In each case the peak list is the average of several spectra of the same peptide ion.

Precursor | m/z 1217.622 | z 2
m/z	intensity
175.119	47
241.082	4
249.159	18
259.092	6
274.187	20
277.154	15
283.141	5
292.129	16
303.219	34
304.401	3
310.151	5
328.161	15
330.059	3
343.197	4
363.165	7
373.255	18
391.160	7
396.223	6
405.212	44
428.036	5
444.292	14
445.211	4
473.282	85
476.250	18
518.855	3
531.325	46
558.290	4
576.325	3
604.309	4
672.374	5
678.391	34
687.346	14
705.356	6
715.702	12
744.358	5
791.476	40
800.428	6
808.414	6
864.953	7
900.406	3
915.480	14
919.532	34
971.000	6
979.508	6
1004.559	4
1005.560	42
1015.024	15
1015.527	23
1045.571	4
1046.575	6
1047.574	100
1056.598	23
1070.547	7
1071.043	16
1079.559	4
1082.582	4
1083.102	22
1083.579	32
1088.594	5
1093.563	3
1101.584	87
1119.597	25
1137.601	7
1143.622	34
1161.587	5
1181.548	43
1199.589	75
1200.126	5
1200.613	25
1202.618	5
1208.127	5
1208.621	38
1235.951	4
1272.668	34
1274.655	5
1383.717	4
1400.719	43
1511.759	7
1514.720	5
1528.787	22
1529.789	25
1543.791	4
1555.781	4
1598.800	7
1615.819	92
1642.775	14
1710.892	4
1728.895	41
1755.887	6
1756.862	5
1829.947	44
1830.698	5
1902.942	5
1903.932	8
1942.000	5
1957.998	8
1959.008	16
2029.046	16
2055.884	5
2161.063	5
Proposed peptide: LYQAQ[Deamidated]TLSQQESHQLFSAVVR
Confidence: 98%
Modified residues: deamidation on Q5
Molecular formula: C107H168N30O35
Peaks accounted for:
* 1615.819 = y14
* 175.119 = y1
* 531.325 = y5
* 405.212 = b3
* 1829.947 = y16
* 1400.719 = y12
* 1728.895 = y15
* 791.476 = y7
* 1208.621 = p-H2O^2
* 1143.622 = y10
* 678.391 = y6
* 919.532 = y8
* 1272.668 = y11
* 1529.789 = y13 isotope
* 1056.598 = y9
* 1015.527 = y18^2
* 1528.787 = y13
* 274.187 = y2
* 373.255 = y3
* 249.159 = a2
* 476.250 = b4
* 1071.043 = y19-NH3^2
* 1959.008 = y17
* 292.129 = int. YQ
* 277.154 = b2
* 915.480 = y16^2
* 444.292 = y4
* 1903.932 = b16
* 1070.547 = y19-H2O^2
* 1598.800 = y14-NH3
* 363.165 = int. YQA
* 1511.759 = y13-NH3
* 864.953 = y15^2
* 971.000 = y17-H2O^2
* 808.414 = y14^2
* 2161.063 = b19
* 1756.862 = b15
* 1079.559 = y19^2
* 1710.892 = y15-H2O
* 1383.717 = y12-NH3

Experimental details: The sample analysed here came from Escherichia coli. Method used for fragmentation: HCD.